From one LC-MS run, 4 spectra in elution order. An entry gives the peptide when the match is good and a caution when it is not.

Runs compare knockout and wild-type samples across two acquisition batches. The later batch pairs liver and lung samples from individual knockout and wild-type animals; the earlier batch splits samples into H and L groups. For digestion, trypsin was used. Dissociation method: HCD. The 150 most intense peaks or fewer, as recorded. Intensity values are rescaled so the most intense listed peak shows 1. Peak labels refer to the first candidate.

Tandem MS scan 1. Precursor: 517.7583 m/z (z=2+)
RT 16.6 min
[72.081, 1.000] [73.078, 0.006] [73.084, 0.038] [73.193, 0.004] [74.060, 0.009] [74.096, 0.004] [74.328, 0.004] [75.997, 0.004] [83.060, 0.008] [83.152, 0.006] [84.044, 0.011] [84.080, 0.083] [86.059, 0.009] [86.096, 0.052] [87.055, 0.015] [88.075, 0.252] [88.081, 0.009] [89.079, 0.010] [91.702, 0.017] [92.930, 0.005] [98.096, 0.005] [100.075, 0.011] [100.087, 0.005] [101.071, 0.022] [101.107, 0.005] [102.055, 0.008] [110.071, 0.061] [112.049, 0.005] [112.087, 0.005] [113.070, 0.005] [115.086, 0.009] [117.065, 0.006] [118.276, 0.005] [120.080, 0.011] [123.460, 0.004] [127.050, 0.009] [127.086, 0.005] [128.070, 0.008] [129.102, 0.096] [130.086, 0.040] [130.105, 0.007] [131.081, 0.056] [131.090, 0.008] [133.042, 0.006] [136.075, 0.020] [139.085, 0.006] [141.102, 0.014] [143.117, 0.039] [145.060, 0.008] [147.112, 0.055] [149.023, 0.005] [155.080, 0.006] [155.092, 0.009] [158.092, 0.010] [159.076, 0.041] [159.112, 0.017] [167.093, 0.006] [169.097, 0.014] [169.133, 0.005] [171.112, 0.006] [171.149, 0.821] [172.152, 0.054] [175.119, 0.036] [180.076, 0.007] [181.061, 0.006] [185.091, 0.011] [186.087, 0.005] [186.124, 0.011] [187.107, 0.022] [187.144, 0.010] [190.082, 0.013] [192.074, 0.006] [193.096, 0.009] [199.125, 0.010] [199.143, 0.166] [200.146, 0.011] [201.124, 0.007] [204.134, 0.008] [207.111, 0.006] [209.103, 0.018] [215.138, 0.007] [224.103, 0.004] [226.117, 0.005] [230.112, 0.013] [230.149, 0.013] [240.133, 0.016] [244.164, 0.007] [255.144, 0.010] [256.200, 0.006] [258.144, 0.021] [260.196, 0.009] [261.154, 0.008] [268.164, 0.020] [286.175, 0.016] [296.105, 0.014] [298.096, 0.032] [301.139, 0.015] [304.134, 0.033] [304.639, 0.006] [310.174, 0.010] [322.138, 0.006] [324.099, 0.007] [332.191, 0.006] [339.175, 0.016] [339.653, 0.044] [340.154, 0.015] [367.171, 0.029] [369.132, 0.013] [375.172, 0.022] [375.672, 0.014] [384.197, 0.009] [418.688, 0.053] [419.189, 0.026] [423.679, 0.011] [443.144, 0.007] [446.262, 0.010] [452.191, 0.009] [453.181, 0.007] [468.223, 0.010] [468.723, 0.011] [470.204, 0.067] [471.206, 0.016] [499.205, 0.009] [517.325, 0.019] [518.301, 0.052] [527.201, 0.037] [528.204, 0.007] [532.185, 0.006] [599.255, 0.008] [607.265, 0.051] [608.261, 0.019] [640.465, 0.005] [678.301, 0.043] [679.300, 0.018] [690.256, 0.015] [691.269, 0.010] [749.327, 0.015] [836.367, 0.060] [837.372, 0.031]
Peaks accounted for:
- y1 +K, 147.112
- y2 +Y, 310.174
- y3 +C[Carbamidomethyl], 470.204
- y4 +H, 607.265
- y4²⁺, 304.134
- y5 +A, 678.301
- y5²⁺, 339.653
- y6²⁺ +A, 375.172
- y7 +S, 836.367
- y7²⁺, 418.688
- y8²⁺ +V, 468.223
- b2 +VV, 199.143
- b3 +S, 286.175
- y1-H2O, 129.102
- y1-NH3, 130.086
- y3-H2O, 452.191
- y3-NH3, 453.181
- b3-H2O, 268.164
- a2, 171.149
- int. SA-CO, 131.081
- int. SA, 159.076
- int. VS-CO, 159.112
- int. VS-H2O, 169.097
- int. VS, 187.107
- int. AH, 209.103
- int. SAA, 230.112
- int. VSA-H2O, 240.133
- int. VSA, 258.144
- int. C[Carbamidomethyl]Y-CO, 296.105
- int. HC[Carbamidomethyl], 298.096
- int. C[Carbamidomethyl]Y, 324.099
- int. SAAH, 367.171
- int. AHC[Carbamidomethyl], 369.132
- V immonium, 72.081
- K-NH3 immonium, 84.080
- K immonium, 101.107
- H immonium, 110.071
- C(cam) immonium, 133.042
- Y immonium, 136.075
- V immonium iso1, 73.084
- y1-H2O iso1, 130.105
- y1-NH3 iso1, 131.090
- a2 iso1, 172.152
- b2 iso1, 200.146
- y4²⁺ iso1, 304.639
- y5²⁺ iso1, 340.154
- y6²⁺ iso1, 375.672
- y7²⁺ iso1, 419.189
- y8²⁺ iso1, 468.723
- y3 iso1, 471.206
- y5 iso1, 679.300
- y7 iso1, 837.372
Top candidate: VVSAAHC[Carbamidomethyl]YK [99%]
PTMs: carbamidomethylation on C7; Neutral mass: 1033.502 Da

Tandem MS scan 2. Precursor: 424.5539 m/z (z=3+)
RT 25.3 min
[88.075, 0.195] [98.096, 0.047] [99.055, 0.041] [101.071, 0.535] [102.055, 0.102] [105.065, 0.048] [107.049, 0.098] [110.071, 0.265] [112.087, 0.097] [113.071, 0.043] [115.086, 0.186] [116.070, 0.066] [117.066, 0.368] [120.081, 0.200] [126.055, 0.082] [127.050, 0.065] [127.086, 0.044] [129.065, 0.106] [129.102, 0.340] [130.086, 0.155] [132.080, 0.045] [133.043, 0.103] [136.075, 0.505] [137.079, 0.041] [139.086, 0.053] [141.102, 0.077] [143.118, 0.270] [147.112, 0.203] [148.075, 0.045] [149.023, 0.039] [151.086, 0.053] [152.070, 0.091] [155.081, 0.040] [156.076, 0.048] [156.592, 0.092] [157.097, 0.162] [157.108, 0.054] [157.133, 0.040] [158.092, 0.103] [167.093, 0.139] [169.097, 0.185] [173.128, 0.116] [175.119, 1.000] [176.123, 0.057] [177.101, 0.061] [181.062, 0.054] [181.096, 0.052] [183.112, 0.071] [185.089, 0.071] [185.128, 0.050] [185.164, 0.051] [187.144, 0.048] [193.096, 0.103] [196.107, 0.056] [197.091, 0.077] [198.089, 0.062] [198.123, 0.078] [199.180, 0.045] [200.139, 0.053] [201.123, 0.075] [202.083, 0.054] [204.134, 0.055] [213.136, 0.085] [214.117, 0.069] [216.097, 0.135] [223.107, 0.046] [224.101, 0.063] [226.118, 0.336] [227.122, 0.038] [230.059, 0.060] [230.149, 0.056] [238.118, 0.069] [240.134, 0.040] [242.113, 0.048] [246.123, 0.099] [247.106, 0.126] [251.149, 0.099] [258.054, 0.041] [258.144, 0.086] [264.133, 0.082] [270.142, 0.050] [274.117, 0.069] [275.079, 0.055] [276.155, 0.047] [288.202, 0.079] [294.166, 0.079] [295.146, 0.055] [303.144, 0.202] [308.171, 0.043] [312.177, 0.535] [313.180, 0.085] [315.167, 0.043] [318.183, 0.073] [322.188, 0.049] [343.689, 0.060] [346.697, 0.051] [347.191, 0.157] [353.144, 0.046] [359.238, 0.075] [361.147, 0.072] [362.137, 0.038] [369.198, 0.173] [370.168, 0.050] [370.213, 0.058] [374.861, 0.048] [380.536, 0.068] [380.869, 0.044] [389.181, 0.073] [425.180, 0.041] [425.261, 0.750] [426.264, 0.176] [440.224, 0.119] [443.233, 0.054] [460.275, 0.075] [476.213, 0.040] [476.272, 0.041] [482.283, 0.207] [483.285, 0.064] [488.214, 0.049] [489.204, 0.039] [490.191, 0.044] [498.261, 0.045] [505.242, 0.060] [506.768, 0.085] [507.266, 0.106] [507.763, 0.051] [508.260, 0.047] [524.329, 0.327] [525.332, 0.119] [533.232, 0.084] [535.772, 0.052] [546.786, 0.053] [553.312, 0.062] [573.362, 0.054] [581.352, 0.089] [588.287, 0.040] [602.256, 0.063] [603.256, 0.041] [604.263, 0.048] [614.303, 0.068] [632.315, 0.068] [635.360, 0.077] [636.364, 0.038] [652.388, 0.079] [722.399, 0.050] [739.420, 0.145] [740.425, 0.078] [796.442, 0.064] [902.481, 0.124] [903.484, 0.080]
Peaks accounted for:
- y1 +R, 175.119
- y2 +H, 312.177
- y2²⁺, 156.592
- y3²⁺ +I, 213.136
- y4 +V, 524.329
- y5 +Q, 652.388
- y6 +S, 739.420
- y6²⁺, 370.213
- y7 +Y, 902.481
- b2 +[Carbamidomethyl]-SP, 242.113
- b3 +Q, 370.168
- b4 +Y, 533.232
- y1-H2O, 157.108
- y1-NH3, 158.092
- y2-H2O, 294.166
- y5-NH3, 635.360
- y5-NH3²⁺, 318.183
- y6-NH3, 722.399
- y7-NH3²⁺, 443.233
- y8-H2O²⁺, 506.768
- y8-NH3²⁺, 507.266
- b2-H2O, 224.101
- b3-NH3, 353.144
- b5-H2O, 602.256
- a1, 117.066
- a2, 214.117
- a4, 505.242
- int. SQV, 315.167
- int. PQY, 389.181
- int. PQYS, 476.213
- Q immonium, 101.071
- H immonium, 110.071
- R-NH3 immonium, 112.087
- Y immonium, 136.075
- Y immonium iso1, 137.079
- y1 iso1, 176.123
- y2 iso1, 313.180
- y8-NH3²⁺ iso1, 507.763
- y8-NH3²⁺ iso2, 508.260
- y4 iso1, 525.332
- b5-H2O iso1, 603.256
- y5-NH3 iso1, 636.364
- y6 iso1, 740.425
- y7 iso1, 903.484
Top candidate: [Carbamidomethyl]-SPQYSQVIHR [75%] / none of these [25%]
Neutral mass: 1270.640 Da

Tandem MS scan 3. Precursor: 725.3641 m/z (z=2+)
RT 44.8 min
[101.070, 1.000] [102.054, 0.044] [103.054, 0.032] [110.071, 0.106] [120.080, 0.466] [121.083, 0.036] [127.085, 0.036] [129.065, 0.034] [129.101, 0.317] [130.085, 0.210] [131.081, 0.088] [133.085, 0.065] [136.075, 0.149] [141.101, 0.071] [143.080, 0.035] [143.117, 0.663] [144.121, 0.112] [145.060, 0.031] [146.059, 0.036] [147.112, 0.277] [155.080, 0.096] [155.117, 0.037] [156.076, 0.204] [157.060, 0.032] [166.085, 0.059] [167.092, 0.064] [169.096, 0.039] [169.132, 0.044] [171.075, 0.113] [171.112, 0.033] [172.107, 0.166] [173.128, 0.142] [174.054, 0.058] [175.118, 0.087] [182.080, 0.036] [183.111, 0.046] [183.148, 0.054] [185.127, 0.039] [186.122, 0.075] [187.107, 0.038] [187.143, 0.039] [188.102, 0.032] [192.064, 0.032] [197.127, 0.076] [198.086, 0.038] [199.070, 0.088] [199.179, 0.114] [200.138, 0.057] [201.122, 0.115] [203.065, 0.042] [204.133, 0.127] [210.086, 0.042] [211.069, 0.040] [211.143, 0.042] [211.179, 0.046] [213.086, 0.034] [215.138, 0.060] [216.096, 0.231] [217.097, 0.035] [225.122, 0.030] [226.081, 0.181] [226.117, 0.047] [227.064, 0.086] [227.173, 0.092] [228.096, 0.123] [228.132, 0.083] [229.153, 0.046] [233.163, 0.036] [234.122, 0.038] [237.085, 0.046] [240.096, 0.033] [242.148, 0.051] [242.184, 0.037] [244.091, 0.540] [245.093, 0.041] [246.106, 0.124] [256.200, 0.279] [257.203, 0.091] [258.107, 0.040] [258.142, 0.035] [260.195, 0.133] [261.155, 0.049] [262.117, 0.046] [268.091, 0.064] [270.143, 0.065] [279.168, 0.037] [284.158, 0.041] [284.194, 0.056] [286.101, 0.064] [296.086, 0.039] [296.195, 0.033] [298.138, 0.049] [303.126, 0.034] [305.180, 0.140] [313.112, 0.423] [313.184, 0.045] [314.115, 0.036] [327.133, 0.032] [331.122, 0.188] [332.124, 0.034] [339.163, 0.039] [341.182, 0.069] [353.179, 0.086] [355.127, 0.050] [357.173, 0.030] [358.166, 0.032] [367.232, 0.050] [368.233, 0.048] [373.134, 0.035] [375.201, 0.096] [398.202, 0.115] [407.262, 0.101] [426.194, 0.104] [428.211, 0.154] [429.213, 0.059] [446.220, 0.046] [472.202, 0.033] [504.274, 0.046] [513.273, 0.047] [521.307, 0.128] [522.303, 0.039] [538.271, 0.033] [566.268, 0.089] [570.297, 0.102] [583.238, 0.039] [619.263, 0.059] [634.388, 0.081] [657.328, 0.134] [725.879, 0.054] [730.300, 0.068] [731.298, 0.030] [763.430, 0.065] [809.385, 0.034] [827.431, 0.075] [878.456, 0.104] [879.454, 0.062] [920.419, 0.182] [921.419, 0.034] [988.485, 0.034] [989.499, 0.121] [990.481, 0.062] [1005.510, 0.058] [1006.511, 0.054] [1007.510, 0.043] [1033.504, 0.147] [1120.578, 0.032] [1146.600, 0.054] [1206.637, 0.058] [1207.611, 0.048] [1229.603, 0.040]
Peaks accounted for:
- y1 +K, 147.112
- y2 +L, 260.195
- y3 +F, 407.262
- y4 +N, 521.307
- y5 +I, 634.388
- y6 +E, 763.430
- y7 +D, 878.456
- y10 +SLQ, 1206.637
- b1 +[Carbamidomethyl]-A, 129.065
- b2 +D, 244.091
- b3 +S, 331.122
- y1-H2O, 129.101
- y1-NH3, 130.085
- y2-H2O, 242.184
- y4-NH3, 504.274
- b2-H2O, 226.081
- b3-H2O, 313.112
- b4-H2O, 426.194
- a1, 101.070
- a2, 216.096
- a3, 303.126
- int. LQD, 357.173
- int. QDE, 373.134
- int. INF, 375.201
- int. DEIN, 472.202
- E immonium, 102.054
- F immonium, 120.080
- F immonium iso1, 121.083
- a2 iso1, 217.097
- b2 iso1, 245.093
- b3-H2O iso1, 314.115
- b3 iso1, 332.124
- y7 iso1, 879.454
Top candidate: [Carbamidomethyl]-ADSLQDEINFLK [70%] / none of these [30%]
Neutral mass: 1448.714 Da

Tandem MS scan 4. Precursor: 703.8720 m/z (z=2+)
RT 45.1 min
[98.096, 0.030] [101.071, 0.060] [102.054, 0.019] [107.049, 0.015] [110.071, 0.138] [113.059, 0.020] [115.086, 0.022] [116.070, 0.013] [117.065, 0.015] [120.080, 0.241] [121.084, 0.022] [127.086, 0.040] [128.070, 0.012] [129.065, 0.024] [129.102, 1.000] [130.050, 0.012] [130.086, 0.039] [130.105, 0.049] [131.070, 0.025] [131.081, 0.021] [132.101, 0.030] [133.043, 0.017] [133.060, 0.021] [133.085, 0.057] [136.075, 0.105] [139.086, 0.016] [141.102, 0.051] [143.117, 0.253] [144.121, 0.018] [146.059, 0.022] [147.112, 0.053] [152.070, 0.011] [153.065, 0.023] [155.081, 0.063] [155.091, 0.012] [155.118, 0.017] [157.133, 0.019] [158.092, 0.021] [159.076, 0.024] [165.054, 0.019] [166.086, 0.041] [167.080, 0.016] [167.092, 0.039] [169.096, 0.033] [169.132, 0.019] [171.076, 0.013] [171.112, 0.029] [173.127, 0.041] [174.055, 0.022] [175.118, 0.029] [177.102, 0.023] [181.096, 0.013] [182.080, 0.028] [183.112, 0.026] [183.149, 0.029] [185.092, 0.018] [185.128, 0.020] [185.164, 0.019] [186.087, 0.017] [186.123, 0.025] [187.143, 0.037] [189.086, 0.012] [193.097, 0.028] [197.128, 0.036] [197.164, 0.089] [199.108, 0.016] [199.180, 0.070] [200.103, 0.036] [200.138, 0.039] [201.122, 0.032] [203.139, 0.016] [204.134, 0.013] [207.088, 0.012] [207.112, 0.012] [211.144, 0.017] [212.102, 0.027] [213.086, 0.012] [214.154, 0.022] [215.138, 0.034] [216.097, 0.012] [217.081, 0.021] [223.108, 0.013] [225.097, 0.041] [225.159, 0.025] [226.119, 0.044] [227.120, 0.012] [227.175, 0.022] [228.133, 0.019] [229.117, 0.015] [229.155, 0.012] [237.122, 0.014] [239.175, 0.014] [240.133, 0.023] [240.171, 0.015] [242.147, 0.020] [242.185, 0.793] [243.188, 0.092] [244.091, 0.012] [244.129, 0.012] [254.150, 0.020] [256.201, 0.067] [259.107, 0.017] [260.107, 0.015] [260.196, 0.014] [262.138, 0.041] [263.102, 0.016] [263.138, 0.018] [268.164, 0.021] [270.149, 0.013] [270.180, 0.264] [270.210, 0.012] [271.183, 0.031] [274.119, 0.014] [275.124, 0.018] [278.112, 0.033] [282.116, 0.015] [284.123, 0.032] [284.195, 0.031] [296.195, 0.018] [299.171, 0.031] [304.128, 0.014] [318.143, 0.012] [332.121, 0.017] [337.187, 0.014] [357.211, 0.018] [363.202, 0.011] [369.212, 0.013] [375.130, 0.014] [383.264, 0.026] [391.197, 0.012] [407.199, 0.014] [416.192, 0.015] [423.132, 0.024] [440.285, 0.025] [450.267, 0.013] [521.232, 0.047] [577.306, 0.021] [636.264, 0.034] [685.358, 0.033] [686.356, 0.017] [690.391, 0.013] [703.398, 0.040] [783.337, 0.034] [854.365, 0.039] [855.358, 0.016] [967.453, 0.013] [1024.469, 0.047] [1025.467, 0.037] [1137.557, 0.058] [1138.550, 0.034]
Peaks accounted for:
- y1 +K, 147.112
- y2 +D, 262.138
- y4 +C[Carbamidomethyl]V, 521.232
- y5 +D, 636.264
- y6 +F, 783.337
- y7 +A, 854.365
- y8 +L, 967.453
- y9 +G, 1024.469
- y10 +I, 1137.557
- b2 +[Carbamidomethyl]-VI, 270.180
- b3 +I, 383.264
- b4 +G, 440.285
- y1-NH3, 130.086
- y2-H2O, 244.129
- a1, 129.102
- a2, 242.185
- int. IG-CO, 143.117
- int. LA-CO, 157.133
- int. IG, 171.112
- int. LA, 185.128
- int. II-CO, 199.180
- int. II, 227.175
- int. GLA, 242.147
- int. C[Carbamidomethyl]V, 260.107
- int. FD, 263.102
- int. IIG, 284.195
- int. DC[Carbamidomethyl]V, 375.130
- int. FDC[Carbamidomethyl], 423.132
- F immonium, 120.080
- C(cam) immonium, 133.043
- F immonium iso1, 121.084
- a1 iso1, 130.105
- int. IG-CO iso1, 144.121
- a2 iso1, 243.188
- b2 iso1, 271.183
- y9 iso1, 1025.467
- y10 iso1, 1138.550
Top candidate: [Carbamidomethyl]-VIIGLAFDC[Carbamidomethyl]VDK [70%] / none of these [30%]
Neutral mass: 1405.729 Da